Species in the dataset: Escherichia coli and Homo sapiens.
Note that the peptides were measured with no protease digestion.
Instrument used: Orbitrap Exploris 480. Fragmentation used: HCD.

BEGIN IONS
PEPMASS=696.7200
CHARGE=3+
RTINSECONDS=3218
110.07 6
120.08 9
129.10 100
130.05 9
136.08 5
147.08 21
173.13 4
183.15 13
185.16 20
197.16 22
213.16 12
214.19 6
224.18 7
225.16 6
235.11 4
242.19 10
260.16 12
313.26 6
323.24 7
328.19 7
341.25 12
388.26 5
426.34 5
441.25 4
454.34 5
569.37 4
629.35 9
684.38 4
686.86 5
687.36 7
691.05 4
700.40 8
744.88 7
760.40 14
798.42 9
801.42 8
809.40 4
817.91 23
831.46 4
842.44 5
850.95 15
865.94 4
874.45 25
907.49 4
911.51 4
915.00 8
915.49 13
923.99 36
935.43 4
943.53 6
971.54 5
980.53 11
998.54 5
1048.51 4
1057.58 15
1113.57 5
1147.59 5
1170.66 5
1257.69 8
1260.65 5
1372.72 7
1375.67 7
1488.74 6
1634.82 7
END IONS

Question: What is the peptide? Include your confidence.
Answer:
- KIVIDFDSINSRPSQKLQ: 99%

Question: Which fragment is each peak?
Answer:
m/z 147.08: y(1) +Q
m/z 260.16: y(2) +L
m/z 388.26: y(3) +K
m/z 700.40: y(6) +PSQ
m/z 943.53: y(8) +SR
m/z 1057.58: y(9) +N
m/z 1170.66: y(10) +I
m/z 1257.69: y(11) +S
m/z 629.35: y(11)(2+)
m/z 1372.72: y(12) +D
m/z 686.86: y(12)(2+)
m/z 760.40: y(13)(2+) +F
m/z 1634.82: y(14) +D
m/z 817.91: y(14)(2+)
m/z 874.45: y(15)(2+) +I
m/z 923.99: y(16)(2+) +V
m/z 980.53: y(17)(2+) +I
m/z 242.19: b(2) +KI
m/z 341.25: b(3) +V
m/z 454.34: b(4) +I
m/z 569.37: b(5) +D
m/z 831.46: b(7) +FD
m/z 850.95: b(15)(2+)
m/z 915.00: b(16)(2+) +K
m/z 971.54: b(17)(2+) +L
m/z 130.05: y(1)-17
m/z 809.40: y(14)-17(2+)
m/z 865.94: y(15)-17(2+)
m/z 224.18: b(2)-18
m/z 225.16: b(2)-17
m/z 323.24: b(3)-18
m/z 842.44: b(15)-17(2+)
m/z 214.19: a(2)
m/z 313.26: a(3)
m/z 426.34: a(4)
m/z 691.05: parent-17(3+)
m/z 185.16: internal IV-28
m/z 213.16: internal IV
m/z 328.19: internal VID
m/z 441.25: internal PSQK
m/z 120.08: immonium F
m/z 687.36: y(12)(2+) M+1